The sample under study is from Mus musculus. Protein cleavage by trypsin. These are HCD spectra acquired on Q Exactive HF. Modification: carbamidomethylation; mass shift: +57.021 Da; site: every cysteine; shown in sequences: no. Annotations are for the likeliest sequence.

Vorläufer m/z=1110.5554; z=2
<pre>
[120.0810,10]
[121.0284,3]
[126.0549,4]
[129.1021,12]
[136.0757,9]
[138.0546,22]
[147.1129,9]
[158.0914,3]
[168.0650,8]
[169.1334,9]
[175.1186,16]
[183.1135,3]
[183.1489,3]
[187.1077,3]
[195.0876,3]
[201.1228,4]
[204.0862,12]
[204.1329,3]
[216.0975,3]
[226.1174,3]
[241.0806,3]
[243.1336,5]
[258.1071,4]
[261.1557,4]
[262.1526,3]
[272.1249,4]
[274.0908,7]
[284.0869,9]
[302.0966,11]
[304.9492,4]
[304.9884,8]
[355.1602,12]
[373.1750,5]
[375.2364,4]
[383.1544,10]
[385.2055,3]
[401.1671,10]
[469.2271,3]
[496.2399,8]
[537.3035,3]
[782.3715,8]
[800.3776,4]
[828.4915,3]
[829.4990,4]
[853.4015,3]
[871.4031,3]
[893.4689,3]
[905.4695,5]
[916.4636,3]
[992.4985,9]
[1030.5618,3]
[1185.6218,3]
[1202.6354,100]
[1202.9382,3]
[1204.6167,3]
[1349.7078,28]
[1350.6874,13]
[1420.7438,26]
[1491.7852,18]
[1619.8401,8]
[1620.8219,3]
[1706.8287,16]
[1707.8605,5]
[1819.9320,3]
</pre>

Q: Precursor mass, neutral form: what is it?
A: 2219.096 Da, from (m/z − 1.00728) × 2.

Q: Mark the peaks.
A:
| m/z | ion |
|---|---|
| 175.1186 | y1 |
| 262.1526 | y2 |
| 375.2364 | y3 |
| 905.4695 | y8 |
| 992.4985 | y9 |
| 1202.6354 | y11 |
| 1349.7078 | y12 |
| 1420.7438 | y13 |
| 1491.7852 | y14 |
| 1619.8401 | y15 |
| 1819.9320 | y17 |
| 302.0966 | b3 |
| 401.1671 | b4 |
| 800.3776 | b8 |
| 871.4031 | b9 |
| 158.0914 | y1-NH3 |
| 1185.6218 | y11-NH3 |
| 284.0869 | b3-H2O |
| 383.1544 | b4-H2O |
| 496.2399 | b5-H2O |
| 782.3715 | b8-H2O |
| 853.4015 | b9-H2O |
| 373.1750 | a4 |
| 183.1135 | internal-LS-H2O |
| 201.1228 | internal-LS |
| 216.0975 | internal-SQ |
| 272.1249 | internal-GDV |
| 385.2055 | internal-GDVL |
| 120.0810 | immonium F |

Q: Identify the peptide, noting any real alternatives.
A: EGDVLSQAAFPLSTSENVLSR 0.99

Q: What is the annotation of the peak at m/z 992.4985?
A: m/z 992.4985 = y9; the last 9 residues (STSENVLSR), charge 1+.

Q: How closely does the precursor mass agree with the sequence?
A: That is an error of -4.8 ppm, since the calculated m/z is 1110.5608.

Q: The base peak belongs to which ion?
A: m/z 1202.6354 = y11; the last 11 residues (PLSTSENVLSR), charge 1+.

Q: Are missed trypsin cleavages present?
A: No missed cleavages.